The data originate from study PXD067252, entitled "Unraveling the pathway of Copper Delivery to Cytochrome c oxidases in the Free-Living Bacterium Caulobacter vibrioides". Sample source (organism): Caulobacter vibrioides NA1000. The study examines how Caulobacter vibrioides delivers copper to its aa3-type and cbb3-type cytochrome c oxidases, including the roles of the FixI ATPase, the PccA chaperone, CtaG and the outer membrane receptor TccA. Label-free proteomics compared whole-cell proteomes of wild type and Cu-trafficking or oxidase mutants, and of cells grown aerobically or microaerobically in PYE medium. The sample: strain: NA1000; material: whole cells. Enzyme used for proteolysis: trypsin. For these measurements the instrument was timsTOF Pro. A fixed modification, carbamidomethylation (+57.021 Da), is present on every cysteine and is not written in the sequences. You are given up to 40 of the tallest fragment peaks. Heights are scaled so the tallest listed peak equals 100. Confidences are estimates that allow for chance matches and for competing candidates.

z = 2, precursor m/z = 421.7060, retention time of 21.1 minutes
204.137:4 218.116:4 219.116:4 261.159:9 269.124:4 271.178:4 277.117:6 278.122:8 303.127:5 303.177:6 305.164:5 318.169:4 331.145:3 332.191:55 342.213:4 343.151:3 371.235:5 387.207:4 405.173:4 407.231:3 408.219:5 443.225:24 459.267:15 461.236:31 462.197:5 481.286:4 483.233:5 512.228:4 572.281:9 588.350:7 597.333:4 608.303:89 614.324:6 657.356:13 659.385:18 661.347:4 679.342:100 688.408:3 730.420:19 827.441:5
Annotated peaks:
204.137  y2+
261.159  y3+
332.191  y4+
461.236  y5+
608.303  y6+
679.342  y7+
443.225  y5-H2O+
277.117  internal FE
First choice: YAFEAGGK 99%
Chemical formula: C39H55N9O12; Intensity explained: 62%; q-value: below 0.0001; Protein: TonB-dependent receptor (CCNA_03023, A0A0H3CAJ6); Taxon: Caulobacter vibrioides; Observed mass: 841.397 Da